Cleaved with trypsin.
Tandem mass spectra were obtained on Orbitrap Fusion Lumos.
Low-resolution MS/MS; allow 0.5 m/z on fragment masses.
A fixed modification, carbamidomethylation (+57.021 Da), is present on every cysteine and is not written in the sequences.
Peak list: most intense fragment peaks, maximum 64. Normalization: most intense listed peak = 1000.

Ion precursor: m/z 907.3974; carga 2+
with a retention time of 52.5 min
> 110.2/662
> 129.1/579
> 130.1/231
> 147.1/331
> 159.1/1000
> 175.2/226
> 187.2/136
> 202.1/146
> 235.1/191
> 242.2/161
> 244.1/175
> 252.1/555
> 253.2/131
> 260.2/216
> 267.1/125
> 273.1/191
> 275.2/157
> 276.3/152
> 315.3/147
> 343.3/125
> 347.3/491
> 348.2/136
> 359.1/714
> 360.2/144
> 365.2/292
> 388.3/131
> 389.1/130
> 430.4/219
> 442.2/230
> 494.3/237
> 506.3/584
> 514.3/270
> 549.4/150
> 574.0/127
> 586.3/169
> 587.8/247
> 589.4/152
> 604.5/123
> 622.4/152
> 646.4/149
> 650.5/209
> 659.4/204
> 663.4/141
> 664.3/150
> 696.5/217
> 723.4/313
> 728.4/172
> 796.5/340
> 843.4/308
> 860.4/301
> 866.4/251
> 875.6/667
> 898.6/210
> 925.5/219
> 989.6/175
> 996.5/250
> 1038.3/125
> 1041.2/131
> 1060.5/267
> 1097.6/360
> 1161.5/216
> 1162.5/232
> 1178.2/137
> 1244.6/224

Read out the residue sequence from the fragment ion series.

Charge 2+ and m/z 907.3974 put the neutral mass of the precursor at 1812.780 Da.

The y series is read from the C-terminus and starts from water plus a proton (19.018):
y1 147.1: +128.1 = K/Q
y2 260.2: +113.1 = L/I
y4 494.3: +234.1 = a gap, perhaps A + Y, or F + S, or H + P, or M(+15.99) + S
y5 622.4: +128.1 = K/Q
y6 723.4: +101.0 = T
y7 860.4: +137.0 = H
y8 989.6: +129.2 = E
y9 1060.5: +70.9 = A
y10 1161.5: +101.0 = T
MH+ minus the last y ion: 652.3 = unidentified residues

The b-ion series, read from the N-terminus, with a start of 1.007 (one proton):
b? 359.1: +358.1 = unidentified residues
b? 506.3: +147.2 = possibly F, or M(+15.99)

Given the precursor mass, the b ion at 506.3 and the y ion at 1161.5 break bonds that are 147.0 apart: F

Result: <gap 358.1><gap 147.2>FTAEHT(K/Q)<gap 234.1>L(K/Q), incomplete where a mass is shown. I and L are not distinguished.

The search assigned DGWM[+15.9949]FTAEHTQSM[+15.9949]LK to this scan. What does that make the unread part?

358.1 = DGW (calculated 358.128)
147.2 = M[+15.9949] (calculated 147.035)
234.1 = SM[+15.9949] (calculated 234.067)
The peptide's calculated mass is 1812.781 Da.

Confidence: 99%
Matched peaks:
m/z 159.1: imm. W
m/z 359.1: b3+
m/z 110.2: imm. H
m/z 506.3: b4+
m/z 129.1: y1-H2O+
m/z 147.1: y1+
m/z 723.4: y6+
m/z 843.4: y7-NH3+
m/z 860.4: y7+
m/z 1060.5: y9+
m/z 494.3: y4+
m/z 260.2: y2+
m/z 1161.5: y10+
m/z 898.6: parent-H2O++
m/z 989.6: y8+
m/z 728.4: y12++
m/z 242.2: y2-H2O+
m/z 622.4: y5+
m/z 360.2: b3+ iso1